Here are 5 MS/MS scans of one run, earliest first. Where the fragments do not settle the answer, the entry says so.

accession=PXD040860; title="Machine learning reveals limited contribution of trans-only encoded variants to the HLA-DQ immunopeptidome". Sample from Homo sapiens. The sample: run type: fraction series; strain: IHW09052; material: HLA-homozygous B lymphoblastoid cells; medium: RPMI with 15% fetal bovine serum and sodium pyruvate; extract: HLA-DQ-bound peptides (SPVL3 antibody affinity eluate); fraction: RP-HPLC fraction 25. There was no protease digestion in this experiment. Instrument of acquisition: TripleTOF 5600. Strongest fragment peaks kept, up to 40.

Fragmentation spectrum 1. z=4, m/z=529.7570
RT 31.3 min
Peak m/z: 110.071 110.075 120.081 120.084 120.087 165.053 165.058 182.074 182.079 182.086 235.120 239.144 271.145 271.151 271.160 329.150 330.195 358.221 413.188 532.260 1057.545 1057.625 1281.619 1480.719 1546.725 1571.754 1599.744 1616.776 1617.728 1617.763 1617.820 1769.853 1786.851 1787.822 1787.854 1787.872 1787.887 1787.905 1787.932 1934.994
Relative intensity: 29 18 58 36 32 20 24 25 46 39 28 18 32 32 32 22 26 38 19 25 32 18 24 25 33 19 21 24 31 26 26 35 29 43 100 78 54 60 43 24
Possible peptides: {"HPISDHEATLRCWALGFY": "toss-up", "HPLSDHEATLRCWALGFY": "toss-up"}
Annotated peaks for the leading candidate:
110.071,imm. H
120.081,imm. F
182.079,y(1)
235.120,b(2)
329.150,y(2)
330.195,b(3)-H2O
1546.725,b(13)
1599.744,b(14)-H2O
1617.763,b(14)
1769.853,b(16)-H2O
1787.872,b(16)

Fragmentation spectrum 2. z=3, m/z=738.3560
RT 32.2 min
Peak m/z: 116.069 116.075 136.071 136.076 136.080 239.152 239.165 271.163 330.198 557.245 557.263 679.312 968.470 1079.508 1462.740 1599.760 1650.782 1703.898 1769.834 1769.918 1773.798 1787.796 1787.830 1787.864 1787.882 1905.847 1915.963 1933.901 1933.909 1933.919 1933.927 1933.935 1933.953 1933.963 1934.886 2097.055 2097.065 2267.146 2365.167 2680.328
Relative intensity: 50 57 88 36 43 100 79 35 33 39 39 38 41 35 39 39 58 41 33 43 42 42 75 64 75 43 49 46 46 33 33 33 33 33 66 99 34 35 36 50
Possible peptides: {"HPISDHEATLRCWALGFYP": "long shot", "HPLSDHEATLRCWALGFYP": "long shot"}
Annotated peaks for the leading candidate:
116.069,y(1)
136.076,imm. Y
330.198,b(3)-H2O
1599.760,b(14)-H2O
1769.834,b(16)-H2O
1787.864,b(16)
1934.886,b(17)

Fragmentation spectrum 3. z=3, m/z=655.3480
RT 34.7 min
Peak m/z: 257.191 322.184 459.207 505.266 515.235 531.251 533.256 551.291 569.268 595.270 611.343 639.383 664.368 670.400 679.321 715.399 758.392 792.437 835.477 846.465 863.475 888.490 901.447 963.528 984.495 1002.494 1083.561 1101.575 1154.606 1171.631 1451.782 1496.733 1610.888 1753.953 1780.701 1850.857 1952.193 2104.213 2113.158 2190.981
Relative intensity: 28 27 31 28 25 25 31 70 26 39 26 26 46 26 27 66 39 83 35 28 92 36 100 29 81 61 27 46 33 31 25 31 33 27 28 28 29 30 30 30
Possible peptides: {"LRSWTAADTVAQITQRF": "near certain"}
Matched intensity: 51%; Order not shown by the fragments: L1-A6, A7-D8, T14-Q15, R16-F17
Annotated peaks:
322.184,y(2)
551.291,y(4)
664.368,y(5)
715.399,b(6)
792.437,y(6)
846.465,y(7)-NH3
863.475,y(7)
901.447,b(8)
984.495,b(9)-H2O
1002.494,b(9)
1083.561,b(10)-H2O
1101.575,b(10)
1154.606,b(11)-H2O
1496.733,b(14)-H2O

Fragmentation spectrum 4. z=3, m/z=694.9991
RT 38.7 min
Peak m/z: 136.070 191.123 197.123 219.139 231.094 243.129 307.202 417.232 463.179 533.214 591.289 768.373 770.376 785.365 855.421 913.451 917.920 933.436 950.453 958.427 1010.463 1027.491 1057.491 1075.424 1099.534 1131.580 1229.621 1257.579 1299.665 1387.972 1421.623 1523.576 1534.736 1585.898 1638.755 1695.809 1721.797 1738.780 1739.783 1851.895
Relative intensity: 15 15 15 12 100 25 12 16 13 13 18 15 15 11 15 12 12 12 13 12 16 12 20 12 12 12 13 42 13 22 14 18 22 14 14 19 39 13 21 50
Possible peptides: {"AFDEKLFTFHADICTLPD": "very likely"}
Matched intensity: 34%; Order not shown by the fragments: A1-E4, L6-F9, H10-I13, P17-D18
Annotated peaks:
191.123,a(2)
231.094,y(2)
463.179,b(4)
591.289,b(5)
768.373,b(13)^2
917.920,b(16)-H2O^2
1099.534,b(9)
1638.755,b(14)
1721.797,b(15)-H2O
1739.783,b(15)

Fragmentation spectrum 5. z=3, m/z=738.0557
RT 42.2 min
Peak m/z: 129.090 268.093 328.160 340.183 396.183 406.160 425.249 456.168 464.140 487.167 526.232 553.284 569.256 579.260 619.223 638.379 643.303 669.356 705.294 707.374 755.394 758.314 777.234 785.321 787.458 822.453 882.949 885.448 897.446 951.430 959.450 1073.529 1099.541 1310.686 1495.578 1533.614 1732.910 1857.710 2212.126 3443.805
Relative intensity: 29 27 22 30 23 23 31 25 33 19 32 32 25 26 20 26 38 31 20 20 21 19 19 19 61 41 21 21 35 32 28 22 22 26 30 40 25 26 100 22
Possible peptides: {"DPDQITNIAKTIDPELLGKM": "very likely"}
Matched intensity: 35%; Order not shown by the fragments: D1-Q4, T6-I8, A9-I12, D13-L16, L17-M20
Annotated peaks:
340.183,int(PEL)
456.168,b(4)
569.256,b(5)
638.379,int(PELLGK)
822.453,y(15)^2
882.949,b(16)^2
885.448,y(8)-NH3
897.446,b(8)
951.430,b(9)-NH3
1099.541,y(10)-NH3
1310.686,b(12)
2212.126,parent